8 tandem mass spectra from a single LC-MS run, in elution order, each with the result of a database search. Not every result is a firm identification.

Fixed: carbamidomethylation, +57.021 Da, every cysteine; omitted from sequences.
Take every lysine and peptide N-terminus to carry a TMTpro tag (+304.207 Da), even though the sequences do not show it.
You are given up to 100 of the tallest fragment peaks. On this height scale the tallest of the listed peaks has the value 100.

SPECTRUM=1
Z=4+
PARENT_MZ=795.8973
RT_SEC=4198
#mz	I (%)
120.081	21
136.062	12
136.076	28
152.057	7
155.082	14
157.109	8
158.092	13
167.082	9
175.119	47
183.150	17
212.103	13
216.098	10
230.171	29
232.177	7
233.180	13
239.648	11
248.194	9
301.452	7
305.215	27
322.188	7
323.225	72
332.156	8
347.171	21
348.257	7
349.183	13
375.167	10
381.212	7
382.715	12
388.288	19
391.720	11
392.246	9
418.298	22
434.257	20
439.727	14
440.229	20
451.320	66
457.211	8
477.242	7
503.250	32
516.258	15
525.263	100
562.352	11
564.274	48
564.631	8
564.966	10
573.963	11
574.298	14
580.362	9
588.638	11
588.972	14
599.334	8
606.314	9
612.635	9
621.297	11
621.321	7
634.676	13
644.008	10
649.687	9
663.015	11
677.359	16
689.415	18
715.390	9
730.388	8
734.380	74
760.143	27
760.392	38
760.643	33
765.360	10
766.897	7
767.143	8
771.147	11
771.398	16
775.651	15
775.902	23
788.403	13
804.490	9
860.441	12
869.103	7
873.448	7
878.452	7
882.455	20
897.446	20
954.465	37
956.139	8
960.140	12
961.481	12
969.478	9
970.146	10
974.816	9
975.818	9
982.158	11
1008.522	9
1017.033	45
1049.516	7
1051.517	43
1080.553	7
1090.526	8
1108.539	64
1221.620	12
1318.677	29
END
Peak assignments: 175.119 y1 | 349.183 y3 | 477.242 y4 | 564.274 y5 | 677.359 y6 | 734.380 y7 | 897.446 y8 | 954.465 y9 | 1051.517 y10 | 1108.539 y11 | 1221.620 y12 | 1318.677 y13 | 1017.033 y19^2+ | 434.257 b1 | 382.715 b4^2+ | 440.229 b5^2+ | 621.297 b13^3+ | 157.109 y1-H2O | 158.092 y1-NH3 | 332.156 y3-NH3 | 1090.526 y11-H2O | 788.403 y15-H2O^2+ | 1008.522 y19-NH3^2+ | 1049.516 b7-H3PO4 | 525.263 b7-H3PO4^2+ | 882.455 b13-H3PO4^2+ | 771.147 parent-H3PO4^4+ | 155.082 internal-GP | 212.103 internal-GPG | 216.098 internal-SQ | 375.167 internal-GPGY | 715.390 internal-PVRSFQ | 120.081 imm(F) | 136.076 imm(Y) | 305.215 tag ion | 771.398 parent-H3PO4^4+ M+1
Best candidate: ESSRDTS[Phospho]PVRSFQPLGPGYGISQSSR picked at isotope +1, 80%; else ESSRDT[Phospho]SPVRSFQPLGPGYGISQSSR picked at isotope +1, 15%
The doubt is over which residue is modified.
Taxon: Mus musculus | Measured neutral mass: 3179.560 Da (M+1 peak)

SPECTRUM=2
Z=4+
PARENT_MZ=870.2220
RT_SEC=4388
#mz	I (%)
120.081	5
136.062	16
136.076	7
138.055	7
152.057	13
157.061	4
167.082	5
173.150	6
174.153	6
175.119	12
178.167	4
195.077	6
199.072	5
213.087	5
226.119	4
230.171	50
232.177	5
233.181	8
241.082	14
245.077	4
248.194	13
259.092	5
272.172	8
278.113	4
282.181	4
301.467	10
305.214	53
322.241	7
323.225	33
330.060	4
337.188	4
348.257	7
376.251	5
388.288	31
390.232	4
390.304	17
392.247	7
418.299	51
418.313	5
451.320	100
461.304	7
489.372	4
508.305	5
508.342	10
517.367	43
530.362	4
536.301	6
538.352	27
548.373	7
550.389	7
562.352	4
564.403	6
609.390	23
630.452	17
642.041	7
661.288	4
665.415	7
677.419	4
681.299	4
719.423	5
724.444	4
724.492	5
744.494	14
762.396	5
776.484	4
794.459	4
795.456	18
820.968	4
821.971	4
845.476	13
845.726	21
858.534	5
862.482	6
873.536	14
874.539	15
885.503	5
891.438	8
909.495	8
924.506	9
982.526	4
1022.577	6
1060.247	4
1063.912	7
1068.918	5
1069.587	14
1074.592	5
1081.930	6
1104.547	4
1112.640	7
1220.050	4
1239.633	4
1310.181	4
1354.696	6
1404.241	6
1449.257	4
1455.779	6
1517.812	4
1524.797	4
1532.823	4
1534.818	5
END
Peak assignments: 451.320 y1 | 538.352 y2 | 609.390 y3 | 795.456 y5 | 909.495 y6 | 1022.577 y7 | 642.041 y12^3+ | 418.299 b1 | 517.367 b2 | 630.452 b3 | 744.494 b4 | 858.534 b6 | 1112.640 b9-H3PO4 | 1455.779 b12-H3PO4 | 390.304 a1 | 489.372 a2 | 845.476 parent-H3PO4^4+ | 305.214 tag ion | 845.726 parent-H3PO4^4+ M+1
Best candidate: LVINGGNGT[Phospho]VEDRKPSELNGEASK picked at isotope +1, 80%; else LVINGGNGTVEDRKPS[Phospho]ELNGEASK picked at isotope +1, 20%
The doubt is over which residue is modified.
Taxon: Mus musculus | Measured neutral mass: 3476.859 Da (M+1 peak)

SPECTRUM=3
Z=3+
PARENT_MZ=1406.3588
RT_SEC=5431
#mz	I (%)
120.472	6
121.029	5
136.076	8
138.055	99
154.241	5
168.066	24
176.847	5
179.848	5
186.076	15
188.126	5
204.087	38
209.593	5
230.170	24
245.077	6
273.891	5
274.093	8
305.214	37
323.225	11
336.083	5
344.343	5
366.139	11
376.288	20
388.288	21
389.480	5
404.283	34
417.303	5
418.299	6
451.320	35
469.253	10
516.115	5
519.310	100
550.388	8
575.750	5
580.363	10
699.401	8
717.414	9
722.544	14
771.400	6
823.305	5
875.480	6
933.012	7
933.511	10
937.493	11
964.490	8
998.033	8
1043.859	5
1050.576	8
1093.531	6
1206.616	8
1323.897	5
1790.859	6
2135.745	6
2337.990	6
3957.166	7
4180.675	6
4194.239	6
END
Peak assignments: 451.320 y1 | 580.363 y2 | 404.283 b1 | 519.310 b2 | 717.414 b4 | 937.493 b6 | 1050.576 b7 | 964.490 y6-H3PO4 | 1093.531 y7-H3PO4 | 1206.616 y8-H3PO4 | 933.012 y11-H3PO4^2+ | 699.401 b4-H2O | 376.288 a1 | 136.076 imm(Y) | 305.214 tag ion | 933.511 y11-H3PO4^2+ M+1
Best candidate: VDPTYGLESSCIAGTGPDEPEKLEGS[Phospho]EEEK picked at isotope +1, 90%
Modified residues: phosphorylation on S26 | Taxon: Mus musculus | Measured neutral mass: 4216.055 Da (M+1 peak) | Residues whose order the peaks leave open: P3-T4, Y5-G6, E8-E28

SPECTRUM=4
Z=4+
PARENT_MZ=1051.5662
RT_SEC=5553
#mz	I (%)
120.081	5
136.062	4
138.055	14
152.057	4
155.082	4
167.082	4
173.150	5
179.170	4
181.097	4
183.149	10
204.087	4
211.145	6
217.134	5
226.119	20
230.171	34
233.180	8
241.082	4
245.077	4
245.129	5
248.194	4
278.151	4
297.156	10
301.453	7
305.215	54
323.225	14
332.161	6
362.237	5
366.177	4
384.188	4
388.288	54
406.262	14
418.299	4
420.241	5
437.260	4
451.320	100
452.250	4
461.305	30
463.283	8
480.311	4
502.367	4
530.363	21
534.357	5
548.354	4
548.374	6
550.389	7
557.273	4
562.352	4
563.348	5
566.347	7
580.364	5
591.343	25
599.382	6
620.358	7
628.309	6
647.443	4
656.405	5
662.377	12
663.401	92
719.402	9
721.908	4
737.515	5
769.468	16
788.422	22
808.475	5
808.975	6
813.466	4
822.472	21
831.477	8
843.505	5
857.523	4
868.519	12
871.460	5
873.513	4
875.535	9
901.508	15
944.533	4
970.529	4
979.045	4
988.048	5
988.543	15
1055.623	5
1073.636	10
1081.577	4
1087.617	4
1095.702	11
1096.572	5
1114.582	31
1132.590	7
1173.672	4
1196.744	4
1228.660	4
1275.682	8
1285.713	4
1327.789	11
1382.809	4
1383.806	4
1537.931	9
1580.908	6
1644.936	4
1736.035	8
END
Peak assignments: 451.320 y1 | 566.347 y2 | 663.401 y3 | 1095.702 y4 | 548.354 y4^2+ | 1196.744 y5 | 1327.789 y6 | 1537.931 y8 | 769.468 y8^2+ | 1736.035 y10 | 868.519 y10^2+ | 406.262 b1 | 463.283 b2 | 591.343 b3 | 662.377 b4 | 719.402 b5 | 788.422 b6-H3PO4 | 901.508 b7-H3PO4 | 988.543 b8-H3PO4 | 1132.590 b10-H3PO4 | 831.477 b12-H3PO4^2+ | 871.460 b12-H2O^2+ | 563.348 a3 | 183.149 internal-PI-CO | 211.145 internal-PI | 217.134 internal-PF-CO | 226.119 internal-PQ | 245.129 internal-PF | 297.156 internal-PQA | 502.367 internal-PK-CO | 530.363 internal-PK | 534.357 internal-TK | 875.535 internal-PIMTK | 120.081 imm(F) | 305.215 tag ion
Best candidate: TGQAGS[Phospho]LSGSPKPFS[Phospho]PQAPTPIMTKPDK picked at isotope +1, 55%; else TGQAGSLSGS[Phospho]PKPFS[Phospho]PQAPTPIMTKPDK picked at isotope +1, 25%; else TGQAGSLS[Phospho]GSPKPFS[Phospho]PQAPTPIMTKPDK picked at isotope +1, 5%; else TGQAGS[Phospho]LSGS[Phospho]PKPFSPQAPTPIMTKPDK picked at isotope +1, 5%
The doubt is over which residue is modified.
Taxon: Mus musculus | Measured neutral mass: 4202.236 Da (M+1 peak)

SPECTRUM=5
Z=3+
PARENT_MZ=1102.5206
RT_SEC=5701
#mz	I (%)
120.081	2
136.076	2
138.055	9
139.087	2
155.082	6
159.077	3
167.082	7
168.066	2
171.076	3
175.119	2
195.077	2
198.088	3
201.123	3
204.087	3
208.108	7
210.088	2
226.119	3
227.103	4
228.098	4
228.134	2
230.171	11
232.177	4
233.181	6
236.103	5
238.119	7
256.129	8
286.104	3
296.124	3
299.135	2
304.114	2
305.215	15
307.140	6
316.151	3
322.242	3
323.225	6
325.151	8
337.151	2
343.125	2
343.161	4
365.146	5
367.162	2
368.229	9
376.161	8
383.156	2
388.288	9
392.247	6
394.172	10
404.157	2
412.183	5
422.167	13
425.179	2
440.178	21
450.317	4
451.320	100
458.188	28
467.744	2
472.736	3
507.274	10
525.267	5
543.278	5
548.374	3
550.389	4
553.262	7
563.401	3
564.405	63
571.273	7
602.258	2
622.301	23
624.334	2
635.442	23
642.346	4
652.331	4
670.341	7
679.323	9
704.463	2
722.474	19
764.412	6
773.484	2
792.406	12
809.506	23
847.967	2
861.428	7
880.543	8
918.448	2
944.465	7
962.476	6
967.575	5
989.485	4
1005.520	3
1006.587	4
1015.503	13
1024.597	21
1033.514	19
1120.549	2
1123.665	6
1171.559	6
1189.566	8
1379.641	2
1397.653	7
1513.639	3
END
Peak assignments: 451.320 y1 | 564.405 y2 | 635.442 y3 | 722.474 y4 | 809.506 y5 | 880.543 y6 | 967.575 y7 | 1024.597 y8 | 1123.665 y9 | 392.247 b1 | 507.274 b2 | 622.301 b3 | 679.323 b4 | 792.406 b5 | 704.463 y4-H2O | 1006.587 y8-H2O | 861.428 b6-H3PO4 | 962.476 b7-H3PO4 | 1033.514 b8-H3PO4 | 1120.549 b9-H3PO4 | 1513.639 b12-H3PO4 | 764.412 a5 | 155.082 internal-PG | 159.077 internal-AS | 227.103 internal-PE | 238.119 internal-PGT-H2O | 256.129 internal-PGT | 286.104 internal-TSD-H2O | 304.114 internal-TSD | 316.151 internal-SDL | 343.161 internal-PGTS | 458.188 internal-PGTSD | 571.273 internal-PGTSDL | 305.215 tag ion
Best candidate: SDDGLS[Phospho]TASS[Phospho]PEPGTSDLVGSASSALK picked at isotope +1, 60%; else SDDGLST[Phospho]ASS[Phospho]PEPGTSDLVGSASSALK picked at isotope +1, 15%; else SDDGLSTAS[Phospho]S[Phospho]PEPGTSDLVGSASSALK picked at isotope +1, 5%; else SDDGLS[Phospho]TASSPEPGTS[Phospho]DLVGSASSALK picked at isotope +1, 5%; else anything else, 15%
The doubt is over which residue is modified.
Taxon: Mus musculus | Measured neutral mass: 3304.540 Da (M+1 peak)

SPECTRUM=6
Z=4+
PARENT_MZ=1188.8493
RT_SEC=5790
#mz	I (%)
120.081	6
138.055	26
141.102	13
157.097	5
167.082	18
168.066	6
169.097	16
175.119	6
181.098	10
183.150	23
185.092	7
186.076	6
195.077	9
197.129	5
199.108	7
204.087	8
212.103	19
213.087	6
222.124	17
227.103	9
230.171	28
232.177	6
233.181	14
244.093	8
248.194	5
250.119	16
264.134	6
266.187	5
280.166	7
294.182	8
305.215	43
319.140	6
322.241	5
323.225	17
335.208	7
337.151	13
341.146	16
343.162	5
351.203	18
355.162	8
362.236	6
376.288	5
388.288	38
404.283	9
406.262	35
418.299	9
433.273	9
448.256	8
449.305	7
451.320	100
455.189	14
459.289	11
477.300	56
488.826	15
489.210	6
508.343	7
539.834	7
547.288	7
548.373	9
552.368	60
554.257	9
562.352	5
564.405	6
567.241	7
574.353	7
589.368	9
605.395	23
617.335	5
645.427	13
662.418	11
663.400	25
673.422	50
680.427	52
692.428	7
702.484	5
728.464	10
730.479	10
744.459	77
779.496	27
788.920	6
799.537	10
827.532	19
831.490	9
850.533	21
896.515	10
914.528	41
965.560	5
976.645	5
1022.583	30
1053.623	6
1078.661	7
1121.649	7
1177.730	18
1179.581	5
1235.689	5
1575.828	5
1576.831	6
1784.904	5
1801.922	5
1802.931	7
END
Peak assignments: 451.320 y1 | 552.368 y2 | 680.427 y3 | 779.496 y4 | 850.533 y5 | 965.560 y6 | 1022.583 y7 | 406.262 b1 | 477.300 b2 | 574.353 b3 | 673.422 b4 | 662.418 y3-H2O | 663.400 y3-NH3 | 459.289 b2-H2O | 449.305 a2 | 645.427 a4 | 244.093 internal-AGD | 341.146 internal-EPN | 343.162 internal-GDAV | 455.189 internal-PNEN | 489.210 internal-T[Phospho]PIP | 567.241 internal-PEPNE | 728.464 internal-PPTK | 730.479 internal-PTKV | 827.532 internal-PPTKV | 305.215 tag ion
Best candidate: TAPVTS[Phospho]T[Phospho]PSST[Phospho]PIPALSPPTKVPEPNENAGDAVQTK, 10%; else TAPVTS[Phospho]T[Phospho]PSSTPIPALS[Phospho]PPTKVPEPNENAGDAVQTK, 10%; else TAPVTST[Phospho]PSST[Phospho]PIPALS[Phospho]PPTKVPEPNENAGDAVQTK, 10%; else anything else, 70%
The doubt is over which residue is modified.
Measured neutral mass: 4751.368 Da

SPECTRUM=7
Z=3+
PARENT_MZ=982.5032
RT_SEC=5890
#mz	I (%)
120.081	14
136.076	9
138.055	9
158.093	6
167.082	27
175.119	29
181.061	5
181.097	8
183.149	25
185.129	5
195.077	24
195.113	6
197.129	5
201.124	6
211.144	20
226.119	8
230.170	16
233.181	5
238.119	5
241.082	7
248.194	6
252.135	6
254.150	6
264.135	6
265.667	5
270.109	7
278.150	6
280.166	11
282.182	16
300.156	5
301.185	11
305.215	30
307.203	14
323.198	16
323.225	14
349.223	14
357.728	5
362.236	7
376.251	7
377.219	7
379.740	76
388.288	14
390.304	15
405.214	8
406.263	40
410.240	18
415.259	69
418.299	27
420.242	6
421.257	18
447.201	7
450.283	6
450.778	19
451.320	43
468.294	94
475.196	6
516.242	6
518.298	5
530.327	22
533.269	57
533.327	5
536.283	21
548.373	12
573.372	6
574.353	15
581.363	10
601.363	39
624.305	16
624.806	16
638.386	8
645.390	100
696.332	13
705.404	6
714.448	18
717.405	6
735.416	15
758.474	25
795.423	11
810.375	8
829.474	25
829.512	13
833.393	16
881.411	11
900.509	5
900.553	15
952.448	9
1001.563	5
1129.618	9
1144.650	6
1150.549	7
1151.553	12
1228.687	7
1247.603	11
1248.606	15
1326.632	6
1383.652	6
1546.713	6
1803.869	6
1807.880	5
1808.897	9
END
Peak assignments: 175.119 y1 | 533.269 y5 | 696.332 y6 | 810.375 y7 | 881.411 y8 | 952.448 y9 | 1150.549 y11 | 1247.603 y12 | 624.305 y12^2+ | 406.263 b1 | 574.353 b3 | 645.390 b4 | 758.474 b5 | 829.512 b6 | 900.553 b7 | 158.093 y1-NH3 | 516.242 y5-NH3 | 136.076 imm(Y) | 305.215 tag ion | 624.806 y12^2+ M+1 | 1151.553 y11 M+1 | 1248.606 y12 M+1
Best candidate: TPAALAALS[Phospho]LTGSGTPPTAANYPSSSR picked at isotope +2, 60%; else TPAALAALSLTGSGT[Phospho]PPTAANYPSSSR picked at isotope +2, 20%; else TPAALAALSLT[Phospho]GSGTPPTAANYPSSSR picked at isotope +2, 10%; else TPAALAALSLTGS[Phospho]GTPPTAANYPSSSR picked at isotope +2, 10%
The doubt is over which residue is modified.
Taxon: Mus musculus | Measured neutral mass: 2944.488 Da (M+2 peak)

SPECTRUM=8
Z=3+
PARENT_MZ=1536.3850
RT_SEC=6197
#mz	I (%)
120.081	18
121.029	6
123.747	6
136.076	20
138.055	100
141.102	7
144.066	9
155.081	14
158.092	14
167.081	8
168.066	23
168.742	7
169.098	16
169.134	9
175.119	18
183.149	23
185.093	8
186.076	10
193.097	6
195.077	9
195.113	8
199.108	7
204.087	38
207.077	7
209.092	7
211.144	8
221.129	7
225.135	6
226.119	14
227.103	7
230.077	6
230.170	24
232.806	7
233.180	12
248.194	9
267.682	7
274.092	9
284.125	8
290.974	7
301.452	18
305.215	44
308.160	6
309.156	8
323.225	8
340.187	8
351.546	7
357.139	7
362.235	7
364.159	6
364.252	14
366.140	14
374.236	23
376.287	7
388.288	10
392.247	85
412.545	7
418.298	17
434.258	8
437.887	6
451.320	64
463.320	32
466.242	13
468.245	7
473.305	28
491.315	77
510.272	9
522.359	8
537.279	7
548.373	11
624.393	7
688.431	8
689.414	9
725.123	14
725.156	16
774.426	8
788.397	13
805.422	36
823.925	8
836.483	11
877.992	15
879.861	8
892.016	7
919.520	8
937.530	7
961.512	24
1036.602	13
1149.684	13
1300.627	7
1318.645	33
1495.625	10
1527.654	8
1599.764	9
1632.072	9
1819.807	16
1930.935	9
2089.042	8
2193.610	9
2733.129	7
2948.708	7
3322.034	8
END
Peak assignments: 175.119 y1 | 466.242 y3 | 805.422 y6 | 961.512 y8 | 1318.645 y11 | 1819.807 y15 | 392.247 b1 | 491.315 b2 | 689.414 b4 | 836.483 b5 | 937.530 b6 | 1036.602 b7 | 1149.684 b8 | 158.092 y1-NH3 | 788.397 y6-NH3 | 1300.627 y11-H2O | 473.305 b2-H2O | 919.520 b6-H2O | 877.992 b14-H3PO4^2+ | 364.252 a1 | 463.320 a2 | 284.125 internal-PEG | 340.187 internal-IPE | 468.245 internal-PLEQ | 537.279 internal-PEGPR | 120.081 imm(F) | 136.076 imm(Y) | 305.215 tag ion
Best candidate: SVPTFTVIPEGPRS[Phospho]PS[Phospho]PLM[Oxidation]VVDNEEEPMEGVPLEQYR picked at isotope +1, 60%; else SVPTFTVIPEGPRS[Phospho]P[Oxidation]S[Phospho]PLMVVDNEEEPMEGVPLEQYR picked at isotope +1, 10%; else SVPTFTVIPEGPRS[Phospho]PS[Phospho]P[Oxidation]LMVVDNEEEPMEGVPLEQYR picked at isotope +1, 10%; else SVPTFTVIPEGPRS[Phospho]PS[Phospho]PLM[Oxidation]VVDN[Deamidated]EEEPMEGVPLEQYR, 10%
Taxon: Mus musculus | Measured neutral mass: 4606.133 Da (M+1 peak)

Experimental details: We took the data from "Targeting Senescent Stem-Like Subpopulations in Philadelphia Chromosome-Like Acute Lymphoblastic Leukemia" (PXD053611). The sample originates from Mus musculus. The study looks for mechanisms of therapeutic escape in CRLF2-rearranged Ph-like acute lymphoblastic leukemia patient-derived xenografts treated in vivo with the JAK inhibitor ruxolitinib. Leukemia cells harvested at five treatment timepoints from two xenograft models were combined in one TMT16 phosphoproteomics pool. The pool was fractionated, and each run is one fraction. Recorded for this sample: run type: fraction series; material: leukemia cells from xenograft; health: CRLF2-rearranged Ph-like B-cell acute lymphoblastic leukemia; treatment: ruxolitinib in vivo; extract: TiO2 phosphopeptide enrichment; mixed channels: ruxolitinib 0, 3, 7, 28, 56 days in two xenograft models; fraction: 12. Digestion: trypsin. Peptides were fragmented with HCD and the spectra were recorded on Q Exactive HF.